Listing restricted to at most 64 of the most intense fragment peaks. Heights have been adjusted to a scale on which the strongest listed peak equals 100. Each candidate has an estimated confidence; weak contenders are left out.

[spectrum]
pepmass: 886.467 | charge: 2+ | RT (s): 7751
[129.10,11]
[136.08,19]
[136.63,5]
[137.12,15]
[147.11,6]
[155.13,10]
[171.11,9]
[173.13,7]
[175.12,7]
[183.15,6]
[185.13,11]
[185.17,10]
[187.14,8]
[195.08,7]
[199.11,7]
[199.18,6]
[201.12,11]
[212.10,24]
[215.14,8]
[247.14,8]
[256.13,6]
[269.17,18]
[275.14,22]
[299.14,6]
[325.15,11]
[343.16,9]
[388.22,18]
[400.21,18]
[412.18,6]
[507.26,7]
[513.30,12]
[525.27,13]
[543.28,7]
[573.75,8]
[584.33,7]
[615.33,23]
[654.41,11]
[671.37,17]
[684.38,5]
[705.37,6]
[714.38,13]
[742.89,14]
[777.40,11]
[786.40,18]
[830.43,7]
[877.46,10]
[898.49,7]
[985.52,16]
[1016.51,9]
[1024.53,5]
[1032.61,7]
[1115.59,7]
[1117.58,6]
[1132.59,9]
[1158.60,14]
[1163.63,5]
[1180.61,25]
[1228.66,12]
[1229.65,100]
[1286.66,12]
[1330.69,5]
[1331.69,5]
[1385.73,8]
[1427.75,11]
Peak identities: 155.13 -> y1 +K[Label:13C(6)15N(2)], 269.17 -> y2 +N, 400.21 -> y3 +M, 513.30 -> y4 +L, 584.33 -> y5 +A, 671.37 -> y6 +S, 898.49 -> y8 +NI, 985.52 -> y9 +S, 1132.59 -> y10 +F, 1229.65 -> y11 +P, 615.33 -> y11++, 1330.69 -> y12 +T, 1427.75 -> y13 +P, 714.38 -> y13++, 742.89 -> y14++ +G, 786.40 -> y15++ +S, 201.12 -> b2 +IS, 543.28 -> b6, 137.12 -> y1-H2O, 705.37 -> y13-H2O++, 777.40 -> y15-H2O++, 525.27 -> b6-H2O, 173.13 -> a2, 877.46 -> precursor-H2O++, 171.11 -> internal-PT-CO, 185.13 -> internal-AL, 199.11 -> internal-PT, 256.13 -> internal-GPT, 343.16 -> internal-SGPT, 1331.69 -> y12 M+1
Interpretation: ISSGPTPFSNISALMNK[Label:13C(6)15N(2)] [almost certain, 99%]
Mods: a heavy SILAC label on K17
Elemental formula: C71[13C]6H126N18[15N]2O25S
Cleavages seen: 14 of 16
Taxon: Drosophila melanogaster

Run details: In terms of species, the sample is from Drosophila melanogaster. Recorded for this sample: strain: S2R+; material: cells; silac mix: Hakai knockdown (heavy) vs lacZ control knockdown (light), forward. Digestion protease: trypsin. Setup: Q Exactive Plus, HCD.